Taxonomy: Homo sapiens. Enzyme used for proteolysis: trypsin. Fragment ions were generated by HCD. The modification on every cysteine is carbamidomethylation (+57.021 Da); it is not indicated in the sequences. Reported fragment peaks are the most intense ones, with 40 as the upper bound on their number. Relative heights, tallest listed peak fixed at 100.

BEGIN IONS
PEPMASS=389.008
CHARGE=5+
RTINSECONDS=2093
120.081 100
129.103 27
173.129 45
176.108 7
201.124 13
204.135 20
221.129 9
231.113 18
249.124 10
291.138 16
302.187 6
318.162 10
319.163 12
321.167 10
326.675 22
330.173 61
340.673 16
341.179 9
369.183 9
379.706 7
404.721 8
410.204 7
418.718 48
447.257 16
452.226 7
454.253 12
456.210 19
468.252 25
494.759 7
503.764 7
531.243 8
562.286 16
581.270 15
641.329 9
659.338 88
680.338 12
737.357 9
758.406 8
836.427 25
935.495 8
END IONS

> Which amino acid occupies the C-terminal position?
Lysine, K.

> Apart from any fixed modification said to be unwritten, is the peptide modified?
No modification to report.

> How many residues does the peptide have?
Its length is 18 residues.

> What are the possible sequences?
KEGHEVVGVFTVPDKDGK
Estimated confidence: 0.98
Other candidates: none

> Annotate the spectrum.
120.081 [Imm-F], 129.103 [y1-H2O], 173.129 [int(TV-CO)], 201.124 [int(TV)], 204.135 [y2], 221.129 [int(FT-CO)], 231.113 [int(FT-H2O)], 249.124 [int(FT)], 291.138 [b5++], 319.163 [y3], 321.167 [y6-H2O++], 330.173 [y6++], 340.673 [b6++], 379.706 [y7++], 410.204 [b8-NH3++], 418.718 [b8++], 447.257 [y4], 452.226 [b4], 454.253 [y13+++], 456.210 [int(PDKD)], 468.252 [b9++], 494.759 [y9-H2O++], 503.764 [y9++], 562.286 [y5], 581.270 [b5], 641.329 [y6-H2O], 659.338 [y6], 680.338 [b6], 758.406 [y7], 836.427 [b8], 935.495 [b9]

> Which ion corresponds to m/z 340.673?
The ion observed at m/z 340.673 is b6++. It represents the first 6 residues (KEGHEV), charge 2+.

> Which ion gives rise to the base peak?
The m/z 120.081 peak is Imm-F, meaning the immonium ion of phenylalanine.

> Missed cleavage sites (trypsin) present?
The enzyme failed to cut after K1 and K15, giving a count of 2.

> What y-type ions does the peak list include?
y2, y3, y4, y5, y6, y7, y9 and y13.